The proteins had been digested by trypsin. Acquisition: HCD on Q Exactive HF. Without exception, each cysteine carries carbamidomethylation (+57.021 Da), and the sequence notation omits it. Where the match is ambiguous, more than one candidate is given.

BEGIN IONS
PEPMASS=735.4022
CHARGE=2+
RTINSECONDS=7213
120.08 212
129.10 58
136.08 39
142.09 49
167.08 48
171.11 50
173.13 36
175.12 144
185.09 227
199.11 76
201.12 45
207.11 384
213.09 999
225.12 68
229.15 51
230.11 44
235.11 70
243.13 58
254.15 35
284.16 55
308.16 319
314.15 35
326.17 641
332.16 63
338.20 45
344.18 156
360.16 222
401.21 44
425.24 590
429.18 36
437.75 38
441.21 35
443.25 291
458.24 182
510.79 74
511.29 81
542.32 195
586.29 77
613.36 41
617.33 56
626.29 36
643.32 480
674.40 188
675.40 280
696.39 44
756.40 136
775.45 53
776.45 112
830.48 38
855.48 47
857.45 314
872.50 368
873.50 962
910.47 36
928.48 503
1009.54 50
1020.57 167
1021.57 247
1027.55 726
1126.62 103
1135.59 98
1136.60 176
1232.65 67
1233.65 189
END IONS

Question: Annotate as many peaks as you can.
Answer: y1 +R = 175.12, y3 +PE = 401.21, y4 +G = 458.24, y5 +Q = 586.29, y6 +G = 643.32, y7 +L = 756.40, y8 +T = 857.45, y9 +A = 928.48, y10 +V = 1027.55, y11 +V = 1126.62, b1 +[+42.0106]-V = 142.09, b2 +T = 243.13, b3 +T = 344.18, b4 +V = 443.25, b5 +V = 542.32, b6 +A = 613.36, y4-NH3 = 441.21, y6-NH3 = 626.29, y9-H2O = 910.47, y10-H2O = 1009.54, b2-H2O = 225.12, b3-H2O = 326.17, b4-H2O = 425.24, b7-H2O = 696.39, int. VA = 171.11, int. TV-CO = 173.13, int. TV = 201.12

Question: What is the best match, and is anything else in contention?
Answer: [+42.0106]-VTTVVATLGQGPER 90%

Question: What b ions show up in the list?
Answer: b1, b2, b3, b4, b5 and b6.

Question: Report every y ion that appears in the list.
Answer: y1, y3, y4, y5, y6, y7, y8, y9, y10 and y11.